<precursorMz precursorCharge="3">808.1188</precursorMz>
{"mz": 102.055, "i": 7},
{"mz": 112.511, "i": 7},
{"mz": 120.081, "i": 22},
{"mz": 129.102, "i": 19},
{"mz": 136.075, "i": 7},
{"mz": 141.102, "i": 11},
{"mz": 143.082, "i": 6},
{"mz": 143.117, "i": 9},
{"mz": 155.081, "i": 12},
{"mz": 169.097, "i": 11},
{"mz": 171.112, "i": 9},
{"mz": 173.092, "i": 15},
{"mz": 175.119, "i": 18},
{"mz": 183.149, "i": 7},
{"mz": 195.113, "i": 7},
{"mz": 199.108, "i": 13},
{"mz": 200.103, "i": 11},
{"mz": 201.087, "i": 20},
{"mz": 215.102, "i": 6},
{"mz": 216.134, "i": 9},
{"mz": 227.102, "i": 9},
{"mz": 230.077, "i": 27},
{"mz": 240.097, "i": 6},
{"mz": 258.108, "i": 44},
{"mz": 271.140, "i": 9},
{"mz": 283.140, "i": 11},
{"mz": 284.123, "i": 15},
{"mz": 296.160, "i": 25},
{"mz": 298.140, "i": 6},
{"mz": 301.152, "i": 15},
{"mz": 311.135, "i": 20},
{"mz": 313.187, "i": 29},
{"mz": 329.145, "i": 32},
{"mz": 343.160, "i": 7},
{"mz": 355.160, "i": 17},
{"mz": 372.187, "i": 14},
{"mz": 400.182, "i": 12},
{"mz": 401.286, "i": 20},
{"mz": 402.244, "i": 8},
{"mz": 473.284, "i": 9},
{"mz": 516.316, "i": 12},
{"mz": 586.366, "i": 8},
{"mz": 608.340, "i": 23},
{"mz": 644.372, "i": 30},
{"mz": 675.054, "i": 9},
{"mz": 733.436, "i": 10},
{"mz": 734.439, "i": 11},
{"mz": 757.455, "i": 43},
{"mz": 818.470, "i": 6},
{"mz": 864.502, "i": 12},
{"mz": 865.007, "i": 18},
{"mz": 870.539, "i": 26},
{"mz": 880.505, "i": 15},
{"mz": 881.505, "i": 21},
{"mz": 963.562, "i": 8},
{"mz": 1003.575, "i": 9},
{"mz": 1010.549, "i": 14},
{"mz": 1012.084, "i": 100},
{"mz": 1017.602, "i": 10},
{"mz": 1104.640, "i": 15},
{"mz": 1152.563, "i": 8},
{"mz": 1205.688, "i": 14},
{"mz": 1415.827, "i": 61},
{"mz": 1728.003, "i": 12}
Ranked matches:
- AEGAAPPTPSKPLTSFLIQDILR (high)
PTMs: none
Molecular formula: C110H180N28O33
Theoretical neutral mass: 2421.3268 Da
Mass error: +3.2 ppm
Matched intensity: 73%
Backbone bonds with an ion: 16 of 22
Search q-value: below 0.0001
Taxon: Homo sapiens
Measured neutral mass: 2421.335 Da
Fragment annotation: {"E immonium": 102.055, "F immonium": 120.081, "int. AP-CO": 141.102, "int. AA": 143.082, "int. AP": 169.097, "int. PT-CO": 171.112, "a(2)": 173.092, "y(1)": 175.119, "int. PP": 195.113, "int. PT": 199.108, "int. GAA": 200.103, "b(2)": 201.087, "int. SK": 216.134, "b(3)-H2O": 240.097, "b(3)": 258.108, "int. PPT": 296.160, "a(4)": 301.152, "b(4)-H2O": 311.135, "int. PSK": 313.187, "b(4)": 329.145, "a(5)": 372.187, "b(5)": 400.182, "y(3)": 401.286, "y(4)": 516.316, "int. PPTPSK": 608.340, "y(5)": 644.372, "y(6)": 757.455, "y(15)²⁺": 864.502, "y(15)²⁺+i": 865.007, "y(7)": 870.539, "y(17)²⁺": 963.562, "y(18)-NH3²⁺": 1003.575, "y(18)²⁺": 1012.084, "y(8)": 1017.602, "y(9)": 1104.640, "y(10)": 1205.688, "y(12)": 1415.827, "y(15)": 1728.003}

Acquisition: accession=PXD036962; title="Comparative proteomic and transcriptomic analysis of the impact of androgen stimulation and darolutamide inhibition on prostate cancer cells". Taxon: Homo sapiens. Sample conditions: strain: VCaP; material: prostate cancer cell line. Digested with trypsin. Instrument and fragmentation method: Q Exactive Plus, HCD.